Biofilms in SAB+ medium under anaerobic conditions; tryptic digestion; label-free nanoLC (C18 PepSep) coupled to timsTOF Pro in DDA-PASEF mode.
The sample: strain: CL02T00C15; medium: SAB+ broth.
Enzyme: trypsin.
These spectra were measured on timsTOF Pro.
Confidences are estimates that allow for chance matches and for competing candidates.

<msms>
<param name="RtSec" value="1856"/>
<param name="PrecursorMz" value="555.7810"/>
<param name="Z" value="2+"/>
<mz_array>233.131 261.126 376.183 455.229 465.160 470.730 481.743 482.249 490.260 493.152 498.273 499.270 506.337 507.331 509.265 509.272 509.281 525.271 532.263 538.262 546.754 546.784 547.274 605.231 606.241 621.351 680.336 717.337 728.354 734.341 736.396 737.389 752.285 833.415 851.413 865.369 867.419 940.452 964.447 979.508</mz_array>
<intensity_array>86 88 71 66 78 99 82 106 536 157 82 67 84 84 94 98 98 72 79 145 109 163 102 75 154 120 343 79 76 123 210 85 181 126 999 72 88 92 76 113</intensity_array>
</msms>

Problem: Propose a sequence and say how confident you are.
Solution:
* MKDDDFIVK | very high, 99%

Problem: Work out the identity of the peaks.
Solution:
y4: 506.34
y5: 621.35
y6: 736.40
y7: 851.41
y8: 979.51
y8(2+): 490.26
b5: 605.23
b6: 752.29
b7: 865.37
b8: 964.45
y7-18: 833.42
y8-17(2+): 481.74
precursor-18(2+): 546.78
precursor-17(2+): 547.27

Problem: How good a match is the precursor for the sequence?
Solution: Computed m/z 555.7786, giving +4.3 ppm error.

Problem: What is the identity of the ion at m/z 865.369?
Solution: The signal at m/z 865.369 is annotated b7: the first 7 residues (MKDDDFI), charge 1+.

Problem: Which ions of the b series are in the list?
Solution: b5, b6, b7 and b8.